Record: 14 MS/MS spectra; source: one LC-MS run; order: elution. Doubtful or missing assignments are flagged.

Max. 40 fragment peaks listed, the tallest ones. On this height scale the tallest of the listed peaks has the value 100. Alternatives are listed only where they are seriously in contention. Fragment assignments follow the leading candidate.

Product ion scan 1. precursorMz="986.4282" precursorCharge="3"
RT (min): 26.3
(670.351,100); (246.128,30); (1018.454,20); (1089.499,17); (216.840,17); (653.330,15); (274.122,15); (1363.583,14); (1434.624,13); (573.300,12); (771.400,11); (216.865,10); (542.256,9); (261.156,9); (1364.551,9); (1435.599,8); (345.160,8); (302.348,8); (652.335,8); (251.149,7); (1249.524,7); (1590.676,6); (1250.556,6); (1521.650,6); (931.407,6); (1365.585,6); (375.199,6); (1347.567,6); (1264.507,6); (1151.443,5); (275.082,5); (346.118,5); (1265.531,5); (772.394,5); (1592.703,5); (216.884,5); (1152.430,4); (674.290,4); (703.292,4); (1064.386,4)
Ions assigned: 261.16 y2 +NK | 375.20 y3 +N | 573.30 y5 +PT | 670.35 y6 +P | 771.40 y7 +T | 1018.45 y9 +SC[Carbamidomethyl] | 1089.50 y10 +A | 1249.52 y11 +C[Carbamidomethyl] | 1363.58 y12 +N | 1434.62 y13 +A | 274.12 b2 +C[Carbamidomethyl]I | 345.16 b3 +A | 1151.44 b11 | 1365.59 b13 +IT | 1521.65 b15 +GV | 1592.70 b16 +A | 652.34 y6-H2O | 653.33 y6-NH3 | 1347.57 b13-H2O | 674.29 b13-H2O++ | 703.29 b14-NH3++ | 246.13 a2 | 275.08 internal NC[Carbamidomethyl] | 346.12 internal ANC[Carbamidomethyl]
Leading candidate: C[Carbamidomethyl]IAC[Carbamidomethyl]DKSDGGSITGVANC[Carbamidomethyl]ASC[Carbamidomethyl]TPPTNNK via the M+2 peak
Reliability: 95%
Lower-ranked matches: nothing close
Monoisotopic mass: 2954.2627 Da | Matched intensity: 74% | Backbone bonds with an ion: 14 of 27

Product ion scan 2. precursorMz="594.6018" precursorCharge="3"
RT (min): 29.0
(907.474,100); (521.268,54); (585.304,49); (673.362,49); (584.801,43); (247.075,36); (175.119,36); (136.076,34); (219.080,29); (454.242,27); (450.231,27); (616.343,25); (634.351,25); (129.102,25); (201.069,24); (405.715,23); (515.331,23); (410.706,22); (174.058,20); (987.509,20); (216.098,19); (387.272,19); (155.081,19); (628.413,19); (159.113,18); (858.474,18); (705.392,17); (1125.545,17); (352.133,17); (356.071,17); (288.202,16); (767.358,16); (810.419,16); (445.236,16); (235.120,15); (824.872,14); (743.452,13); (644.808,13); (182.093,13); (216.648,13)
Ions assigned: 175.12 y1 +R | 616.34 y6 | 673.36 y7 +G | 810.42 y8 +H | 405.72 y8++ | 907.47 y9 +P | 454.24 y9++ | 1125.55 y11 +SM | 644.81 y12++ +Y | 767.36 y15++ +GST | 824.87 y16++ +D | 247.08 b2 +MD | 445.24 y9-H2O++ | 219.08 a2 | 155.08 internal GP | 235.12 internal PH | 136.08 immonium Y
Leading candidate: MDGSTYSMPHGPLSGSR via the M+2 peak
Reliability: 99%
Lower-ranked matches: nothing close
Monoisotopic mass: 1778.7716 Da | Matched intensity: 48% | Backbone bonds with an ion: 9 of 16

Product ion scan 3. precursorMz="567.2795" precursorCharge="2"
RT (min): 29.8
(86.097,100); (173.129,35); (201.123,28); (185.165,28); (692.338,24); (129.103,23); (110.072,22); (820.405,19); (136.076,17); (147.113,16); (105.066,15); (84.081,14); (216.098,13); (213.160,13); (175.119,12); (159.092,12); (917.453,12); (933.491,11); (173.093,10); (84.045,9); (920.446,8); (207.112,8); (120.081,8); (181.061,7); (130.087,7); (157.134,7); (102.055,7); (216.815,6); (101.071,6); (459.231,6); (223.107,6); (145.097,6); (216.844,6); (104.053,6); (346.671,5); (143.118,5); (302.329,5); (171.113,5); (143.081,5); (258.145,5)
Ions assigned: 147.11 y1 +K | 820.41 y7 | 917.45 y8 +P | 459.23 y8++ | 216.10 b2 +SQ | 129.10 y1-H2O | 130.09 y1-NH3 | 84.05 immonium E-H2O | 84.08 immonium K-NH3 | 101.07 immonium Q | 102.06 immonium E | 104.05 immonium M | 159.09 immonium W
Leading candidate: SQPEMGWAVK via the M+1 peak
Reliability: 60%
Lower-ranked matches: nothing close

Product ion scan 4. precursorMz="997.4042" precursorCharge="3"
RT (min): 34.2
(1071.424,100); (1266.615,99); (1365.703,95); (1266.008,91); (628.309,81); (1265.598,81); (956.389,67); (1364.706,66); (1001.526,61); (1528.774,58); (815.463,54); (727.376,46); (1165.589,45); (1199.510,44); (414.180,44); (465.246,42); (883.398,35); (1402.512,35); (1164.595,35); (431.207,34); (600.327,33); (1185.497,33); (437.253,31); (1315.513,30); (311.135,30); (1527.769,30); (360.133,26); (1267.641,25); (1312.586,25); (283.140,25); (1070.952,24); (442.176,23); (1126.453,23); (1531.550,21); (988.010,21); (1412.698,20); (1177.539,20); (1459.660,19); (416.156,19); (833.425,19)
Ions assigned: 956.39 y8 | 1071.42 y9 +D | 1199.51 y10 +K | 1312.59 y11 +L | 1459.66 y12 +F | 1070.95 y17++ | 1185.50 y19++ +TQ | 360.13 b4 | 1126.45 y18-NH3++ | 442.18 b5-NH3
Leading candidate: MGNGVC[Carbamidomethyl]TQC[Carbamidomethyl]EDNYFLKDGGC[Carbamidomethyl]YQTDR via the M+2 peak
Reliability: 60%
Lower-ranked matches: MGN[Deamidated]GVC[Carbamidomethyl]TQC[Carbamidomethyl]EDNYFLKDGGC[Carbamidomethyl]YQTDR via the M+1 peak, probability 15%; MGNGVC[Carbamidomethyl]TQ[Deamidated]C[Carbamidomethyl]EDNYFLKDGGC[Carbamidomethyl]YQTDR via the M+1 peak, probability 10%; MGNGVC[Carbamidomethyl]TQC[Carbamidomethyl]EDN[Deamidated]YFLKDGGC[Carbamidomethyl]YQTDR via the M+1 peak, probability 5%

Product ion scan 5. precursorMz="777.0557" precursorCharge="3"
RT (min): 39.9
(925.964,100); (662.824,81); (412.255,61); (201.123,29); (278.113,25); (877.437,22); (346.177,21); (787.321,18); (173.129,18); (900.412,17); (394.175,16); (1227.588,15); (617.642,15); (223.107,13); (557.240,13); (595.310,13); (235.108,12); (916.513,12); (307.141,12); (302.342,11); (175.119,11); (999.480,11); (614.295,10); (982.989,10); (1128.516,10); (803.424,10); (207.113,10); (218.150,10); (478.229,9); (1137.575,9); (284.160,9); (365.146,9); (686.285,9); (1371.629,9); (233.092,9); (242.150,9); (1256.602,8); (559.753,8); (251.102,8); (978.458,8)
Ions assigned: 307.14 y2 +C[Carbamidomethyl]K | 394.18 y3 +S | 557.24 y4 +Y | 686.29 y5 +E | 787.32 y6 +T | 900.41 y7 +L | 999.48 y8 +V | 1128.52 y9 +E | 1256.60 y10 +K | 1371.63 y11 +D | 877.44 y15++ | 925.96 y16++ +P | 982.99 y17++ +N | 201.12 b2 +LS | 478.23 b4 +YN | 346.18 b3-H2O | 173.13 a2 | 223.11 internal SY-CO | 233.09 internal SY-H2O | 251.10 internal SY | 278.11 internal YN | 284.16 internal PSV | 365.15 internal SYN | 595.31 internal PPSVVD
Leading candidate: LSYNPPSVVDKEVLTEYSC[Carbamidomethyl]K via the M+1 peak
Reliability: 90%
Lower-ranked matches: nothing close
Monoisotopic mass: 2327.1355 Da | Matched intensity: 59% | Backbone bonds with an ion: 14 of 19

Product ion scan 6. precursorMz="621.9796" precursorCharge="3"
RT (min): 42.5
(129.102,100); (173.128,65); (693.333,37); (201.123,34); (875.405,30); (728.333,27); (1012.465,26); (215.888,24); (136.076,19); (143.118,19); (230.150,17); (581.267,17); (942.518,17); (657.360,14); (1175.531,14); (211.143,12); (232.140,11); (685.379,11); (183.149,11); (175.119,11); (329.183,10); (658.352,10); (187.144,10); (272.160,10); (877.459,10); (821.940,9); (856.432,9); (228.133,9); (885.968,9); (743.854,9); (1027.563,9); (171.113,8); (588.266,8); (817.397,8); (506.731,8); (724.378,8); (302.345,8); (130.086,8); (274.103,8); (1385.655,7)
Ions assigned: 175.12 y1 +R | 232.14 y2 +G | 581.27 y5 +GYE | 728.33 y6 +F | 875.41 y7 +F | 1012.47 y8 +H | 506.73 y8++ | 1175.53 y9 +Y | 588.27 y9++ | 1385.66 y11 +PL | 693.33 y11++ | 743.85 y12++ +T | 817.40 y13++ +F | 230.15 b2 +TK | 136.08 immonium Y
Leading candidate: TKFTPLYHFFGYEGR via the M+1 peak
Reliability: 99%
Lower-ranked matches: nothing close
Monoisotopic mass: 1861.9152 Da | Matched intensity: 36% | Backbone bonds with an ion: 10 of 14

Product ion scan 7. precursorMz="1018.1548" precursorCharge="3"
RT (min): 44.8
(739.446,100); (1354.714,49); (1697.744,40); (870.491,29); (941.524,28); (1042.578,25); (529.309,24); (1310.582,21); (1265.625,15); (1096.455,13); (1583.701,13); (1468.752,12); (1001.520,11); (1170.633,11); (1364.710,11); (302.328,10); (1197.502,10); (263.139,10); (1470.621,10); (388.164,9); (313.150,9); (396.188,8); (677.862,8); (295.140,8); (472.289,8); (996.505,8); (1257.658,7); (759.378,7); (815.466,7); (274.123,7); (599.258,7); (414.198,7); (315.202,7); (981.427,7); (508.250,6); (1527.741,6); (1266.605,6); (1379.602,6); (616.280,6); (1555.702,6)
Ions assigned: 472.29 y4 | 529.31 y5 +G | 739.45 y7 +PI | 870.49 y8 +M | 941.52 y9 +A | 1042.58 y10 +T | 1170.63 y11 +Q | 1257.66 y12 +S | 1354.71 y13 +P | 677.86 y13++ | 1468.75 y14 +N | 981.43 b9 | 1096.46 b10 +D | 1197.50 b11 +T | 599.26 b11++ | 1310.58 b12 +L | 1470.62 b13 +C[Carbamidomethyl] | 1583.70 b14 +L | 1697.74 b15 +N | 1555.70 a14 | 274.12 internal LC[Carbamidomethyl] | 295.14 internal PSQ-H2O | 313.15 internal PSQ | 388.16 internal C[Carbamidomethyl]LN | 414.20 internal PSQT | 616.28 internal PSQTAM
Leading candidate: ASTSADRYEDTLC[Carbamidomethyl]LNPSQTAMPIGPLSR via the M+1 peak
Reliability: 99%
Lower-ranked matches: nothing close
Monoisotopic mass: 3050.4437 Da | Matched intensity: 80% | Backbone bonds with an ion: 15 of 27

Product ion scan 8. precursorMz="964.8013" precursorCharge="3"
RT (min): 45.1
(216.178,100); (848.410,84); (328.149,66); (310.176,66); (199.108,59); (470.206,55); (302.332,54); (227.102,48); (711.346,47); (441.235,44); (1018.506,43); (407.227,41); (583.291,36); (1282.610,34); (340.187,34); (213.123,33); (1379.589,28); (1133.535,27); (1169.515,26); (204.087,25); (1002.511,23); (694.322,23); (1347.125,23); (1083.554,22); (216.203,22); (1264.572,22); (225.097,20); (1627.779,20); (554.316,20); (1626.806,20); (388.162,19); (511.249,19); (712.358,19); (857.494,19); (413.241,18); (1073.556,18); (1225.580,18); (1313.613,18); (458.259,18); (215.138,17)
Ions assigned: 310.18 y2 +YK | 470.21 y3 +C[Carbamidomethyl] | 583.29 y4 +L | 711.35 y5 +Q | 848.41 y6 +H | 1018.51 y8 +GI | 1133.54 y9 +D | 1264.57 y10 +M | 1379.59 y11 +D | 1225.58 y20++ | 199.11 b2 +TP | 328.15 b3 +E | 441.24 b4 +L | 554.32 b5 +L | 857.49 b7 +FR | 1626.81 b14 | 694.32 y5-NH3 | 1282.61 b22-NH3++ | 413.24 a4 | 227.10 internal PE | 340.19 internal PEL
Leading candidate: TPELLFRPELNNSDMDGIHQLC[Carbamidomethyl]YK via the M+2 peak
Reliability: 85%
Lower-ranked matches: TPELLFRPELN[Deamidated]NSDMDGIHQLC[Carbamidomethyl]YK via the M+1 peak, probability 10%; TPELLFRPELNN[Deamidated]SDMDGIHQLC[Carbamidomethyl]YK via the M+1 peak, probability 5%
Monoisotopic mass: 2889.3789 Da | Matched intensity: 60% | Backbone bonds with an ion: 14 of 23 | Organism: Giardia duodenalis

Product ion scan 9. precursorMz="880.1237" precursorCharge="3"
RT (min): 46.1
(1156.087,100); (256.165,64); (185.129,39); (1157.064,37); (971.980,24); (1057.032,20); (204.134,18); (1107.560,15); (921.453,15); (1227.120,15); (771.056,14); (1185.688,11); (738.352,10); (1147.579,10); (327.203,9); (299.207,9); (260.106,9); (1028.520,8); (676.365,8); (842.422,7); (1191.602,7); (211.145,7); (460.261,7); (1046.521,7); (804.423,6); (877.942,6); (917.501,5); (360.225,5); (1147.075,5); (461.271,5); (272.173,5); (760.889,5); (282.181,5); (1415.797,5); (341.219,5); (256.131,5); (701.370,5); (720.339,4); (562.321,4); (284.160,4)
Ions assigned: 460.26 y3 +ERR | 738.35 y5 +YD | 760.89 y13++ | 842.42 y14++ +Y | 877.94 y15++ +A | 921.45 y16++ +S | 971.98 y17++ +T | 1028.52 y18++ +L | 1057.03 y19++ +G | 1107.56 y20++ +T | 1156.09 y21++ +P | 1191.60 y22++ +A | 1227.12 y23++ +A | 185.13 b2 +AL | 256.17 b3 +A | 327.20 b4 +A | 720.34 y5-H2O | 1147.08 y21-H2O++ | 1147.58 y21-NH3++ | 299.21 a4 | 211.15 internal PI | 256.13 internal PTG | 282.18 internal LAP
Leading candidate: ALAAPTGLTSAYTATLAPIDYDERR via the M+1 peak
Reliability: 99%
Lower-ranked matches: nothing close
Monoisotopic mass: 2636.3446 Da | Matched intensity: 72% | Backbone bonds with an ion: 13 of 24 | Organism: Giardia duodenalis

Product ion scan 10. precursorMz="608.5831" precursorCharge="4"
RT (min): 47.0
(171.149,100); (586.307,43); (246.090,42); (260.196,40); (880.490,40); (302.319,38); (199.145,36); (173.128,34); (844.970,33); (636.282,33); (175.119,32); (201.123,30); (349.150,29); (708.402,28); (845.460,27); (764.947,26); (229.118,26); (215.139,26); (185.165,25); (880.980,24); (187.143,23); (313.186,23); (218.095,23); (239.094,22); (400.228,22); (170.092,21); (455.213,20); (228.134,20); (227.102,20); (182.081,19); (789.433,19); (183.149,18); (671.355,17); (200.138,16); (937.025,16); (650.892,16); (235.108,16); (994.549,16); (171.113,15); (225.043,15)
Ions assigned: 260.20 y2 +IK | 650.89 y12++ | 708.40 y13++ +D | 764.95 y14++ +I | 844.97 y15++ +C[Carbamidomethyl] | 880.49 y16++ +A | 937.03 y17++ +L | 199.15 b2 +VV | 313.19 b3 +N | 671.36 b6 +MNL | 171.15 a2
Leading candidate: VVNMNLAC[Carbamidomethyl]IDATIKEGAIKEIK via the M+1 peak
Reliability: 90%
Lower-ranked matches: nothing close
Monoisotopic mass: 2429.3022 Da | Matched intensity: 35% | Backbone bonds with an ion: 9 of 21 | Organism: Giardia duodenalis

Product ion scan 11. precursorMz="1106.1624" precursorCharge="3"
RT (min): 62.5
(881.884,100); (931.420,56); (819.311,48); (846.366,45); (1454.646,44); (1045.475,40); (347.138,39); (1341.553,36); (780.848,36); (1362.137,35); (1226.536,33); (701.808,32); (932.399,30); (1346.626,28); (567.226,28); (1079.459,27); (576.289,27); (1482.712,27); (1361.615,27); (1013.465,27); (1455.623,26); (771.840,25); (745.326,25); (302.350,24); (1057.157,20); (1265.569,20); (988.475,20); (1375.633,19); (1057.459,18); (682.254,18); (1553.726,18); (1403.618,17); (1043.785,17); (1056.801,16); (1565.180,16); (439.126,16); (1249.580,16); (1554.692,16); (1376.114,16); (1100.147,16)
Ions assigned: 567.23 y4 | 682.25 y5 +D | 819.31 y6 +H | 932.40 y7 +L | 1079.46 y8 +F | 1226.54 y9 +F | 1341.55 y10 +D | 1454.65 y11 +L | 1553.73 y12 +V | 1565.18 y26++ | 347.14 b3 +SVC[Carbamidomethyl] | 1265.57 b11 | 701.81 b12++ +H | 745.33 b13++ +S | 780.85 b14++ +A | 846.37 b15++ +M | 881.88 b16++ +A | 931.42 b17++ +V | 1045.48 b19++ +LD | 771.84 b14-H2O++ | 1100.15 prec-NH3+++ | 439.13 internal C[Carbamidomethyl]YD
Leading candidate: SVC[Carbamidomethyl]YDEAGNRLHSAMAVLDFFLHDC[Carbamidomethyl]KME via the M+1 peak
Reliability: 99%
Lower-ranked matches: nothing close
Monoisotopic mass: 3314.4617 Da | Matched intensity: 65% | Backbone bonds with an ion: 16 of 27

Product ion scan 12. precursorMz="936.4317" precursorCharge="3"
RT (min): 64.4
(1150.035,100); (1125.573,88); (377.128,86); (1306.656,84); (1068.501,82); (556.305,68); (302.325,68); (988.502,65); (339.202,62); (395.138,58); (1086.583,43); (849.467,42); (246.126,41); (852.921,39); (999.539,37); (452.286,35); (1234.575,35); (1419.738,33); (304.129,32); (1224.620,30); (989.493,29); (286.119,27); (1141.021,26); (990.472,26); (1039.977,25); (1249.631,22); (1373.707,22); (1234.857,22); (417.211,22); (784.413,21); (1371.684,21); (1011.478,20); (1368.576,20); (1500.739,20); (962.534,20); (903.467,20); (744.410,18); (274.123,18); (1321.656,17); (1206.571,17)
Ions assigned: 556.31 y4 | 784.41 y6 +LD | 988.50 y8 +GF | 1125.57 y9 +H | 1224.62 y10 +V | 1371.68 y11 +F | 1500.74 y12 +E | 852.92 y14++ +GF | 1011.48 y17++ +TTD | 1039.98 y18++ +G | 1150.04 y20++ +YG | 1206.57 y21++ +I | 395.14 b3 +FSC[Carbamidomethyl] | 1141.02 y20-H2O++ | 377.13 b3-H2O | 246.13 internal C[Carbamidomethyl]I-CO | 274.12 internal C[Carbamidomethyl]I
Leading candidate: FSC[Carbamidomethyl]IYGGTTDGFEFVHGFLDHLMR via the M+1 peak
Reliability: 99%
Lower-ranked matches: nothing close
Monoisotopic mass: 2805.2679 Da | Matched intensity: 48% | Backbone bonds with an ion: 12 of 23

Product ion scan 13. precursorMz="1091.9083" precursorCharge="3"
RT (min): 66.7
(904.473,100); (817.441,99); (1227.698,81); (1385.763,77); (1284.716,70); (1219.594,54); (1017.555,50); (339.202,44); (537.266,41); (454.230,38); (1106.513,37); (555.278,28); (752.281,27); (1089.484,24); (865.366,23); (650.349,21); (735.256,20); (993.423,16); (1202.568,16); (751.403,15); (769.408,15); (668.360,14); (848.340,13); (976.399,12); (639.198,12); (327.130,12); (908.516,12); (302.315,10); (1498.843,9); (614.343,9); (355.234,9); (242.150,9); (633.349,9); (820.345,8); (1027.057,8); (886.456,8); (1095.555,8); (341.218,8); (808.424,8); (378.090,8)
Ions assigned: 633.35 y6 | 817.44 y8 +PS | 904.47 y9 +S | 1017.56 y10 +L | 1227.70 y12 +PI | 614.34 y12++ | 1284.72 y13 +G | 1385.76 y14 +T | 1498.84 y15 +I | 1027.06 y20++ | 378.09 b3 +C[Carbamidomethyl]C[Carbamidomethyl]G | 639.20 b5 +FN | 752.28 b6 +I | 865.37 b7 +I | 993.42 b8 +Q | 1106.51 b9 +L | 1219.59 b10 +L | 886.46 y9-H2O | 735.26 b6-NH3 | 848.34 b7-NH3 | 976.40 b8-NH3 | 1089.48 b9-NH3 | 1202.57 b10-NH3 | 242.15 internal IQ | 339.20 internal PLQ | 341.22 internal NII | 355.23 internal IIQ | 454.23 internal PLQD | 555.28 internal PLQDT | 668.36 internal PLQDTI
Leading candidate: C[Carbamidomethyl]C[Carbamidomethyl]GFNIIQLLPLQDTITGPILSPSGTNTIK via the M+2 peak
Reliability: 99%
Lower-ranked matches: nothing close
Monoisotopic mass: 3270.6992 Da | Matched intensity: 86% | Backbone bonds with an ion: 15 of 29

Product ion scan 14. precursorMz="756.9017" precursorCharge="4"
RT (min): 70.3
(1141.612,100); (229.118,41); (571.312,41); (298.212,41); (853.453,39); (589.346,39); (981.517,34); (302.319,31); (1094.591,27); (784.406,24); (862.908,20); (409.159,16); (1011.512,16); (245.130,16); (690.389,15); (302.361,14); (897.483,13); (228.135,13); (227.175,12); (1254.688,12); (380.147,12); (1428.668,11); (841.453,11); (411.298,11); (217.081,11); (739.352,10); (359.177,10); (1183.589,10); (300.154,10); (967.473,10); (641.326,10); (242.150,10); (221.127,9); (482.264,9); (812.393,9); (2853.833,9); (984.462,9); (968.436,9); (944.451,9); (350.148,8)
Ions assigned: 784.41 y7 | 897.48 y8 +I | 1141.61 y10 +PF | 571.31 y10++ | 1254.69 y11 +L | 229.12 b2 +DI | 981.52 b17-H2O++ | 350.15 internal PHD | 359.18 internal LNM
Leading candidate: DILNMIPHDYPLSFILPFITNSIGHR via the M+1 peak
Reliability: 60%
Lower-ranked matches: nothing close

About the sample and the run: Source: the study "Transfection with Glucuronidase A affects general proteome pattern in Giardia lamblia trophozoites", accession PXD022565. Species of origin: Giardia duodenalis assemblage B. Conditions of this sample: strain: WBC6; material: trophozoites; genotype: wild type (untransfected); medium: modified TYI-S-33. enzyme=trypsin. Instrument: Q Exactive HF, HCD.